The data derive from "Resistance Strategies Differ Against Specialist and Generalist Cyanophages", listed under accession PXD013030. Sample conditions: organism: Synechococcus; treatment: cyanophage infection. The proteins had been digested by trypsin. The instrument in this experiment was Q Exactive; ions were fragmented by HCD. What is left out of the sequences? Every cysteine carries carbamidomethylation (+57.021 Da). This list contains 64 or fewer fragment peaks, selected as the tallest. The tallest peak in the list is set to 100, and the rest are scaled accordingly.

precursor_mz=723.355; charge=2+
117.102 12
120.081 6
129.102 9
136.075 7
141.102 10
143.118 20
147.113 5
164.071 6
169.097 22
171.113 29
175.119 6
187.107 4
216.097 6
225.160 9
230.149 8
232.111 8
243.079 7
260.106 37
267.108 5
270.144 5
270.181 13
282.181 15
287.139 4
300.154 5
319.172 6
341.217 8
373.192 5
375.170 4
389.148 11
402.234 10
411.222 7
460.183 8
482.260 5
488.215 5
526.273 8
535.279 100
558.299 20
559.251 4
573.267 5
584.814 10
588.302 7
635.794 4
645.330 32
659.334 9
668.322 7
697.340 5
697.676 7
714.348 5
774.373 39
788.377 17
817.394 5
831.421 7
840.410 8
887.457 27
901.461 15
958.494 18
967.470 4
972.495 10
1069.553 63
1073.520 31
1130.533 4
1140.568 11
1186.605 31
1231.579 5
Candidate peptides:
#1 VCLDALESPAASGR | 99%
PTMs: only the fixed ones; Molecular formula: C59H100N18O22S
Peak identities:
  175.119 y1
  216.097 int. ASG
  232.111 a2
  260.106 b2
  300.154 int. LDA
  319.172 y3
  373.192 b3
  389.148 int. CLD
  460.183 int. CLDA
  488.215 b4
  558.299 y6
  559.251 b5
  645.330 y7
  714.348 p-H2O^2
  774.373 y8
  887.457 y9
  958.494 y10
  1073.520 y11
  1186.605 y12